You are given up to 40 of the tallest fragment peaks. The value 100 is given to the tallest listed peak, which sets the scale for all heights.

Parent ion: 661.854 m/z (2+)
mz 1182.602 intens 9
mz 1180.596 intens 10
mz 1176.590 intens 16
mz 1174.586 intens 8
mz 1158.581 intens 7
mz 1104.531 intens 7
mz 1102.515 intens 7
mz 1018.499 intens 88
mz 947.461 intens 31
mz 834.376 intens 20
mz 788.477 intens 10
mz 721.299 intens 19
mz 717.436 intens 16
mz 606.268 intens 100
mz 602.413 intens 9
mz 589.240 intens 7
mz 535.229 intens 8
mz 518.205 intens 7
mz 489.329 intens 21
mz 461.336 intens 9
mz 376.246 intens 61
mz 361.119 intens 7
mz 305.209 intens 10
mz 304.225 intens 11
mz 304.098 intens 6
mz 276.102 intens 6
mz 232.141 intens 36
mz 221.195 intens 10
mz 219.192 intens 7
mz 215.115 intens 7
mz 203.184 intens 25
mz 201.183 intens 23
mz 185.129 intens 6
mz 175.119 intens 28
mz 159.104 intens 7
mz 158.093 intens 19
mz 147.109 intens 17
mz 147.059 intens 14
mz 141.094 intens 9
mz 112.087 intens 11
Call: (itraq8)-ALLDAC(pam)EGR, probability 0.75
Precursor neutral mass: 1321.693 Da
Ions assigned: 606.268 = y5, 376.246 = b1, 232.141 = y2, 947.461 = y8, 175.119 = y1, 489.329 = b2, 834.376 = y7, 721.299 = y6, 158.093 = y1-NH3, 717.436 = b4, 112.087 = imm R-NH3, 788.477 = b5, 461.336 = a2, 602.413 = b3, 535.229 = y4, 589.240 = y5-NH3, 518.205 = y4-NH3, 215.115 = y2-NH3, 361.119 = internal DAC(pam), 304.098 = internal C(pam)E, 276.102 = internal C(pam)E-CO

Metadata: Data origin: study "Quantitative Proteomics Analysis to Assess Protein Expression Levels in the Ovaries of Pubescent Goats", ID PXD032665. The material is from Capra hircus. Recorded for this sample: strain: Anhui white goat; material: ovary; itraq mix: prepubertal and pubertal ovaries. The proteins were cleaved with trypsin. Measurements were performed with Q Exactive HF as the instrument.